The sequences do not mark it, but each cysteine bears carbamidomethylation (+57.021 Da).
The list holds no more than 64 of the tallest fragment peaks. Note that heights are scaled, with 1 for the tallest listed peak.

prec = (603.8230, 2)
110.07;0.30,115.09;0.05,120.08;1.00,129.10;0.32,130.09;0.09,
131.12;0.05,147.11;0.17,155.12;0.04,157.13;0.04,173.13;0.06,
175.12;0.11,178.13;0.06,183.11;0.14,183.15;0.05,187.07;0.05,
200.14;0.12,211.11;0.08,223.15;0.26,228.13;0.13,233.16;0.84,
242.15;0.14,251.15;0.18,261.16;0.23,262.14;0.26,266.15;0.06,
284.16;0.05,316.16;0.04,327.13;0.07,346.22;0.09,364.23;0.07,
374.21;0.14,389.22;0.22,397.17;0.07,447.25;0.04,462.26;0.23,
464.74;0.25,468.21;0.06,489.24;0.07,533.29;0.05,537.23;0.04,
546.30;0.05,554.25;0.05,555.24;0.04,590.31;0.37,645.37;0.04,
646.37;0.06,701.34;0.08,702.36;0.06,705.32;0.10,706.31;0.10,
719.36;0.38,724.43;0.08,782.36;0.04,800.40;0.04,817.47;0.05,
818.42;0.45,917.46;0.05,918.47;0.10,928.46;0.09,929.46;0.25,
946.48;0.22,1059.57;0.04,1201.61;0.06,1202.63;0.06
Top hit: FLQVEGASIDK
Conf.: near certain, 99%
Modified residues: none; Elemental formula: C54H87N13O18; Cleavages seen: 9 of 10; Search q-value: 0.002; Measured neutral mass: 1205.631 Da
Peak labels: immonium F = 120.08, y1-18 = 129.10, y1-17 = 130.09, y1 = 147.11, internal EG = 187.07, internal QV-28 = 200.14, internal QV = 228.13, a2 = 233.16, internal LQ = 242.15, b2 = 261.16, y2 = 262.14, b3 = 389.22, y4 = 462.26, y9-18^2 = 464.74, y5 = 533.29, y6 = 590.31, y7-18 = 701.34, y7 = 719.36, y8 = 818.42, y9-17 = 929.46, y9 = 946.48, y10 = 1059.57

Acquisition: The protein sample was treated with trypsin for digestion. Fragmentation: HCD; instrument: Q Exactive.